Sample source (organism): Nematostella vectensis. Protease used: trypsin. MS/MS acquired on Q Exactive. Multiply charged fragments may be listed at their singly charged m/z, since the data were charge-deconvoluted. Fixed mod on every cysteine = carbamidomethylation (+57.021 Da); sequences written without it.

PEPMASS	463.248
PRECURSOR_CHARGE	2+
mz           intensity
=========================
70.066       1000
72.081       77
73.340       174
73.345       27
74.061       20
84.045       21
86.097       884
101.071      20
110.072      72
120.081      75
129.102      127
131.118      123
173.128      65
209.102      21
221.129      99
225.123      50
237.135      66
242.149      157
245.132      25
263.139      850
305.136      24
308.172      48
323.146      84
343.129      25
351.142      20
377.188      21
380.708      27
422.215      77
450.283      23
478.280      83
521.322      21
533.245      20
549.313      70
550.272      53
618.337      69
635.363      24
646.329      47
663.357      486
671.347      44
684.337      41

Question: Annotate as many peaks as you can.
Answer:
70.066: imm(P)
86.097: imm(L/I)
263.139: y2
663.357: b6
242.149: b2
323.146: int(HAN)
478.280: b4
422.215: int(VHAN)
72.081: imm(V)
120.081: imm(F)
110.072: imm(H)
549.313: b5
237.135: int(VH)
225.123: b2-NH3
308.172: int(VHA)
646.329: b6-NH3
380.708: b7^2
635.363: a6
450.283: a4
209.102: int(HA)
521.322: a5
84.045: imm(Q-NH3)
101.071: imm(Q)

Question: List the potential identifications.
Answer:
1) IQVHANPF 0.98

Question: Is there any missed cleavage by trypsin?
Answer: Missed cleavages: none.

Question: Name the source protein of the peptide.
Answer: Vitellogenin (NEMVEDRAFT_v1g205229, A7S177), residues 1439 to 1446.

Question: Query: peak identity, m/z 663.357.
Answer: The signal at m/z 663.357 is annotated b6: the first 6 residues (IQVHAN), charge 1+.